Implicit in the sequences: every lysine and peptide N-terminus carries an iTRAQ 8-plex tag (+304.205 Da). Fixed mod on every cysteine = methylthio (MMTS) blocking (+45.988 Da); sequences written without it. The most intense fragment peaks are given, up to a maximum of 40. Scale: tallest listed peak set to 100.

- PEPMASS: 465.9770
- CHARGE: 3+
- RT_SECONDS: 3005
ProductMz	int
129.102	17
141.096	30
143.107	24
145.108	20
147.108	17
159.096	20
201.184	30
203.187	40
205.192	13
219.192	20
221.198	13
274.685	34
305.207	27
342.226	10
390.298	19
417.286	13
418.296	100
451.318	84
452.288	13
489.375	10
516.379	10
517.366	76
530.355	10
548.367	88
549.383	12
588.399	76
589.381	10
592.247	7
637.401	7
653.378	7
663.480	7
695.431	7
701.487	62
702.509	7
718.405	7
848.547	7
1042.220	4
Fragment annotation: 451.318 -> y1 +K; 548.367 -> y2 +P; 274.685 -> y2++; 695.431 -> y3 +F; 418.296 -> b1 +I; 517.366 -> b2 +V; 588.399 -> b3 +A; 701.487 -> b4 +L; 848.547 -> b5 +F; 530.355 -> y2-H2O; 390.298 -> a1; 489.375 -> a2
Best match: IVALFPK 0.99
Modifications: only the fixed ones
Formula: C54[13C]14H114N14[15N]2O14
Precursor mass error: -1.4 ppm
Cleavages seen: 6 of 6
Protein match: Glycogen phosphorylase, liver form (PYGL, P06737)
Taxon: Homo sapiens

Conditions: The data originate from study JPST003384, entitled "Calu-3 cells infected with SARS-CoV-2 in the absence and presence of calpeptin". The sample was obtained from Homo sapiens. Protein cleavage by trypsin. The peptides were measured on TripleTOF 5600.